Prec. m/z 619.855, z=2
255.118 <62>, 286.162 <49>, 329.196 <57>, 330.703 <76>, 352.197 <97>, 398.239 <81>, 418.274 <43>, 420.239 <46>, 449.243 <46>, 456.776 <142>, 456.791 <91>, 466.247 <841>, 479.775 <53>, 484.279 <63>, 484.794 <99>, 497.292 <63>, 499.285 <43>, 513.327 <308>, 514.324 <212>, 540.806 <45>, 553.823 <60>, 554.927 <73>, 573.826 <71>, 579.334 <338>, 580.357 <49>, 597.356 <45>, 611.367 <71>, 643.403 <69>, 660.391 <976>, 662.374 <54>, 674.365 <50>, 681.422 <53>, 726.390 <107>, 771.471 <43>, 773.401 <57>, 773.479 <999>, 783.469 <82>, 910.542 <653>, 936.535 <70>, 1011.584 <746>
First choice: [Carbamidomethyl]-GITHLFPIQR
Assignment confidence: 0.55
Alternatives: -
Observed mass: 1237.695 Da
Assignments:
* 773.48 = y6
* 660.39 = y5
* 466.25 = b4
* 1011.58 = y8
* 910.54 = y7
* 579.33 = b5
* 513.33 = y4
* 330.70 = y5^2
* 936.54 = b8
* 497.29 = y8-18^2

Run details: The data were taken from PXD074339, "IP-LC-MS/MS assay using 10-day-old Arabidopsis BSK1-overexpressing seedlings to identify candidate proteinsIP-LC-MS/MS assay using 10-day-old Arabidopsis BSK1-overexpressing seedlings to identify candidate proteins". Species of origin: Arabidopsis thaliana. Sample details: material: seedlings; time: 10 days; extract: anti-GFP immunoprecipitation. For digestion, trypsin was used. MS/MS on timsTOF Pro, fragmentation by CID.